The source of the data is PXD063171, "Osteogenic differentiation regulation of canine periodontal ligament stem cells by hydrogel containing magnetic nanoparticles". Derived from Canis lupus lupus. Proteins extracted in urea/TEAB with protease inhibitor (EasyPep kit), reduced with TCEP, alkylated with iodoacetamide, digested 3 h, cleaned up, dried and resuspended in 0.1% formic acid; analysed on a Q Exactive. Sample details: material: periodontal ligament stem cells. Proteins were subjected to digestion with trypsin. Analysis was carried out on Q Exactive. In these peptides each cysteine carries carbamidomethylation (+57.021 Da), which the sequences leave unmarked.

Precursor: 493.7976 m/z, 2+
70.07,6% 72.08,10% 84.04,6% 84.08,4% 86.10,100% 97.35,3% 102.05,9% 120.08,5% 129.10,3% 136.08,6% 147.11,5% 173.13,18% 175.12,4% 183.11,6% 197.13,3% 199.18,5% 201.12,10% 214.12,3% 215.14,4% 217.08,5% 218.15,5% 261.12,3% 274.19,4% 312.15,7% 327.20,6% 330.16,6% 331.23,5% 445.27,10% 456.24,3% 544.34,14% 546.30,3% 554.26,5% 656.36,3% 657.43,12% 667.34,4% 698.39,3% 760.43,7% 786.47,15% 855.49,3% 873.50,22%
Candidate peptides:
- LSEIVNLAK | near certain
Elemental formula: C44H79N11O14
Mass error: -0.2 ppm
Matched intensity: 82%
Precursor neutral mass: 985.581 Da
Fragment matches: [(147.11, "y1"), (218.15, "y2"), (331.23, "y3"), (445.27, "y4"), (544.34, "y5"), (657.43, "y6"), (786.47, "y7"), (873.50, "y8"), (201.12, "b2"), (330.16, "b3"), (656.36, "b6"), (129.10, "y1-H2O"), (855.49, "y8-H2O"), (183.11, "b2-H2O"), (312.15, "b3-H2O"), (173.13, "a2"), (214.12, "VN internal"), (217.08, "SE internal"), (327.20, "IVN internal"), (456.24, "EIVN internal"), (72.08, "imm. V"), (84.04, "imm. E-H2O"), (84.08, "imm. K-NH3"), (86.10, "imm. L/I"), (102.05, "imm. E")]